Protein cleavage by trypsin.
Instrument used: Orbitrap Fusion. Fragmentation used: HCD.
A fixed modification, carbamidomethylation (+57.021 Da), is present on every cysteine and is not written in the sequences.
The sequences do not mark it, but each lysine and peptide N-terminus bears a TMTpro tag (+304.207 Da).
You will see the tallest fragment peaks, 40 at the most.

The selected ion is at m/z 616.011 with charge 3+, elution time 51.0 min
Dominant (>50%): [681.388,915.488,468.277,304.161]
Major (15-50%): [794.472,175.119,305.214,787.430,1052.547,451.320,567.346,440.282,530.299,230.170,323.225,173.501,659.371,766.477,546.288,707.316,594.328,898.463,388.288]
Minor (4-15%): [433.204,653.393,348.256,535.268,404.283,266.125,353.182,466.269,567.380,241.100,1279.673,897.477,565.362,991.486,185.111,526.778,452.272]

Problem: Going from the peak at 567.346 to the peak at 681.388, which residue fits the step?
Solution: The gap equals 114.042 and corresponds to asparagine (N), which has a residue mass of 114.043.

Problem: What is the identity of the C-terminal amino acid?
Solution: Arginine, i.e. R.

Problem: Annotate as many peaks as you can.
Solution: 681.388 (b3); 915.488 (y7); 468.277 (b1); 304.161 (y2); 794.472 (b4); 175.119 (y1); 305.214 (whole tag); 787.430 (y6); 1052.547 (y8); 567.346 (b2); 440.282 (a1); 530.299 (b6++); 659.371 (y5); 766.477 (a4); 546.288 (y4); 594.328 (b7++); 898.463 (y7-NH3); 433.204 (y3); 653.393 (a3); 266.125 (int. HQ); 466.269 (b5++); 1279.673 (y10); 897.477 (y7-H2O); 526.778 (y8++)

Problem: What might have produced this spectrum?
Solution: YVNIHQQLLEER
Assignment confidence: confident, 99%

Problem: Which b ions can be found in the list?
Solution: b1, b2, b3, b4, b5, b6 and b7.

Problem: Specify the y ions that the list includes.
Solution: y1, y2, y3, y4, y5, y6, y7, y8 and y10.